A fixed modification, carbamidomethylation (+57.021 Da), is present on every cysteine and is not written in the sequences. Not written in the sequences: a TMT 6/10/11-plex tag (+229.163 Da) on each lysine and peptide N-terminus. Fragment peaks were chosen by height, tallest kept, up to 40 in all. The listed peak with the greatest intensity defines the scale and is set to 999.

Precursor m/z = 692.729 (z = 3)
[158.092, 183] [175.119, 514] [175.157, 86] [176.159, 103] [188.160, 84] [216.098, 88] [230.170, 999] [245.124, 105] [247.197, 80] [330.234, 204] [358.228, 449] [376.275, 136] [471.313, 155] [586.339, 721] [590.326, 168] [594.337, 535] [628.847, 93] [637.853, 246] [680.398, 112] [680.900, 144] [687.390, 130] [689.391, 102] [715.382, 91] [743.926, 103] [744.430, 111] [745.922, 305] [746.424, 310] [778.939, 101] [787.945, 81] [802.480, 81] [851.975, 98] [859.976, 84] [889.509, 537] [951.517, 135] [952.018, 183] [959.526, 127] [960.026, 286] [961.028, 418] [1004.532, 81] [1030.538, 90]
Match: QLDEKDSLVSQLSR
Confidence in the match: 99%
Modified residues: only the fixed ones; Formula: C83[13C]8H156N22[15N]2O30; Calculated monoisotopic mass: 2075.1628 Da; Share of listed intensity explained: 75%; Protein match: Myosin-1 (Myh1, Q5SX40); Organism: Mus musculus; Neutral mass: 2075.165 Da; Residues whose order the peaks leave open: S10-S13
Fragment matches: {"y1": 175.119, "y5": 590.326, "y6": 689.391, "y7": 802.480, "y8": 889.509, "y9": 1004.532, "y11²⁺": 745.922, "y13²⁺": 859.976, "b1": 358.228, "b2": 471.313, "b3": 586.339, "b4": 715.382, "b6²⁺": 594.337, "b7²⁺": 637.853, "b9²⁺": 743.926, "y1-NH3": 158.092, "y2-NH3": 245.124, "b7-H2O²⁺": 628.847, "b10-NH3²⁺": 778.939, "a1": 330.234, "a4": 687.390, "SQ internal": 216.098, "whole tag": 230.170, "b9²⁺ isotope": 744.430, "y11²⁺ isotope": 746.424}

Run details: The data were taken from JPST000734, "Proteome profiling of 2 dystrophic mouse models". The sample analysed here came from Mus musculus. The sample: strain: C57BL/6 background; material: tibialis anterior muscle; health: mixed: healthy and Duchenne muscular dystrophy models; multiplexed genotypes: wild type, mdx, mdx52 (3 mice each); fraction: IEF fraction 52. The proteins underwent trypsin digestion. Precursors were fragmented using HCD; instrument: Q Exactive.